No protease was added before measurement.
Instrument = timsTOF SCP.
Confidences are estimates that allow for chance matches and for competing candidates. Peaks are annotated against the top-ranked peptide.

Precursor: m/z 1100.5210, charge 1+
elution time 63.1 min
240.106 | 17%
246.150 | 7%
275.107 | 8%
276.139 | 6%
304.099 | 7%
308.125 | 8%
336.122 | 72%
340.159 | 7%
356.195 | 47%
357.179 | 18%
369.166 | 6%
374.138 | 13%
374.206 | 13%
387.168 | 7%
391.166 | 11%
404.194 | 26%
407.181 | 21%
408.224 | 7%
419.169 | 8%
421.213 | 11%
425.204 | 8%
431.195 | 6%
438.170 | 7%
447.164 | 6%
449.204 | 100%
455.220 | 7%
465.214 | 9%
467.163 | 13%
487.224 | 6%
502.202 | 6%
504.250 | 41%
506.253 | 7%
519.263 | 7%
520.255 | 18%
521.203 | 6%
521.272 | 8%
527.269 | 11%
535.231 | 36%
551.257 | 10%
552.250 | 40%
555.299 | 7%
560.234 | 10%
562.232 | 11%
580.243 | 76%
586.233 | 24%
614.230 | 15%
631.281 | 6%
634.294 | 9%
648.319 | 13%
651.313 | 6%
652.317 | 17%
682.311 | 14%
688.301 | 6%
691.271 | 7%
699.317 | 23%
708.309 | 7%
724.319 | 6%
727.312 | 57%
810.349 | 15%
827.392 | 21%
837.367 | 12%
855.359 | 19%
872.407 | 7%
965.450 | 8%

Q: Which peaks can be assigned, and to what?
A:
m/z 449.204: b4
m/z 580.243: b5
m/z 336.122: b3
m/z 727.312: b6
m/z 356.195: y3-H2O
m/z 504.250: y4-NH3
m/z 552.250: a5
m/z 535.231: internal-MFQQ
m/z 404.194: internal-FQQ
m/z 699.317: a6
m/z 407.181: internal-MFQ
m/z 855.359: b7
m/z 520.255: internal-LMFQ
m/z 652.317: y5
m/z 374.206: y3
m/z 837.367: b7-H2O
m/z 562.232: b5-H2O
m/z 421.213: a4
m/z 465.214: internal-GYLM
m/z 308.125: a3
m/z 965.450: b8-H2O
m/z 521.272: y4
m/z 246.150: y2
m/z 276.139: internal-FQ
m/z 431.195: b4-H2O

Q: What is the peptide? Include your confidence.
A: DGYLMFQQV (firm)

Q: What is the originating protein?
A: Glutathione S-transferase A1 (GSTA1, P08263), residues 47 to 55; the same sequence is also encoded elsewhere (other genes: 1).

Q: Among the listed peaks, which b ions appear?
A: b3, b4, b5, b6 and b7.